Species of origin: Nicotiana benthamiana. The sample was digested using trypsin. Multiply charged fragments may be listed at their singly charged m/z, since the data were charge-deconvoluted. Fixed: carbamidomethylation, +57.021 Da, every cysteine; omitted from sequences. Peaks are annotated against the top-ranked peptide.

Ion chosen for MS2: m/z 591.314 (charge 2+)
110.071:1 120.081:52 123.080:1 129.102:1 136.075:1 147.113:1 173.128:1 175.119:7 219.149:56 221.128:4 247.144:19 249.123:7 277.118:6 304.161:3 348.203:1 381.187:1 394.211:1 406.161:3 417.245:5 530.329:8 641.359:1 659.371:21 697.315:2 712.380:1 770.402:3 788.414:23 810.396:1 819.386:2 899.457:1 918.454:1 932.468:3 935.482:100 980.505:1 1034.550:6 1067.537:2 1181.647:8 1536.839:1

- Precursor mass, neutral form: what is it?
  1180.613 Da, from (m/z − 1.00728) × 2.

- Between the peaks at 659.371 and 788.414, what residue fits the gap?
  The gap equals 129.043 and corresponds to glutamate (E), which has a residue mass of 129.043.

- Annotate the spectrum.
  175.119 y1 +R, 304.161 y2 +E, 417.245 y3 +L, 530.329 y4 +L, 659.371 y5 +E, 788.414 y6 +E, 935.482 y7 +F, 1034.550 y8 +V, 247.144 b2 +FV, 394.211 b3 +F, 641.359 y5-H2O, 770.402 y6-H2O, 918.454 y7-NH3, 219.149 a2, 249.123 internal-FE-CO, 277.118 internal-FE, 406.161 internal-FEE, 120.081 imm F

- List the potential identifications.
  1) FVFEELLER (99%)

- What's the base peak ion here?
  The peak at m/z 935.482 belongs to y7, i.e. the last 7 residues (FEELLER), charge 1+.

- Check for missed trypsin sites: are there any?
  No.